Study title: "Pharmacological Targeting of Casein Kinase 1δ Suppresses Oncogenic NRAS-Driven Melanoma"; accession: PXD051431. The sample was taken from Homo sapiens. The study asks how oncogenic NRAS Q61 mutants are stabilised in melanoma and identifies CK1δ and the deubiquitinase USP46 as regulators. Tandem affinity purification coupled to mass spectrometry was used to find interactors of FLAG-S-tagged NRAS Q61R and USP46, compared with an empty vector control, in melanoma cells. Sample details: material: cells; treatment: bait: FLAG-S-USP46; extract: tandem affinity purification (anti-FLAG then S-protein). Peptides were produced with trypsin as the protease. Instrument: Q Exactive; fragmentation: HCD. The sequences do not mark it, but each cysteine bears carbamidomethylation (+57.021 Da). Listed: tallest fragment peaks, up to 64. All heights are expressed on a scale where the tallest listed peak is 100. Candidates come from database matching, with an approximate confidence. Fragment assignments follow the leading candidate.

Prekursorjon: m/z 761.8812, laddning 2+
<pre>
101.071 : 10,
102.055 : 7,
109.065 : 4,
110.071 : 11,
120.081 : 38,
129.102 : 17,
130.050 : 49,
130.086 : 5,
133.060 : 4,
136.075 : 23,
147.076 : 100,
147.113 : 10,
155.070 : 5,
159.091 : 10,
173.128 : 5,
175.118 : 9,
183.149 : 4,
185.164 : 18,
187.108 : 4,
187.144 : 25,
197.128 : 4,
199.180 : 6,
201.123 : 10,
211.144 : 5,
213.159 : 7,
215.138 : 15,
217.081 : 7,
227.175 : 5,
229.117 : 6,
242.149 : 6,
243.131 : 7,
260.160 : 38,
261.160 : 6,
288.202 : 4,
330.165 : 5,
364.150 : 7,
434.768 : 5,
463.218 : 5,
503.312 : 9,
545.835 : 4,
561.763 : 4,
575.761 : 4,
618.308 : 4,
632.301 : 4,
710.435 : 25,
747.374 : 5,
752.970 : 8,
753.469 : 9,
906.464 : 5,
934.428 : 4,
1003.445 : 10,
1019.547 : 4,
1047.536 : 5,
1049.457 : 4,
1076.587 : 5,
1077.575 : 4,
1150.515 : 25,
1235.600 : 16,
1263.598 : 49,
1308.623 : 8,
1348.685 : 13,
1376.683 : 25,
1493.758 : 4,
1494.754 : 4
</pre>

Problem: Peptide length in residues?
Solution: The peptide is 12 residues long.

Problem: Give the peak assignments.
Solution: 147.076 (y1 +Q) | 260.160 (y2 +I) | 1308.623 (y10) | 215.138 (b2 +TL) | 330.165 (b3 +D) | 1003.445 (b8) | 1150.515 (b9 +F) | 575.761 (b9^2) | 1263.598 (b10 +L) | 632.301 (b10^2) | 1376.683 (b11 +I) | 130.050 (y1-NH3) | 242.149 (y2-H2O) | 243.131 (y2-NH3) | 197.128 (b2-H2O) | 187.144 (a2) | 1235.600 (a10) | 1348.685 (a11) | 199.180 (internal-LI-CO) | 201.123 (internal-LD-CO) | 227.175 (internal-LI) | 229.117 (internal-LD) | 261.160 (internal-FL) | 101.071 (imm(Q)) | 102.055 (imm(E)) | 120.081 (imm(F)) | 159.091 (imm(W))

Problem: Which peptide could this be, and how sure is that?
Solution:
- TLDSWRDEFLIQ (0.99)

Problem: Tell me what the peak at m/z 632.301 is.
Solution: What appears at m/z 632.301 is b10^2, namely the first 10 residues (TLDSWRDEFL), charge 2+.

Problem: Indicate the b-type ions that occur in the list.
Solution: b2, b3, b8, b9, b10 and b11.

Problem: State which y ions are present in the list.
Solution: y1, y2 and y10.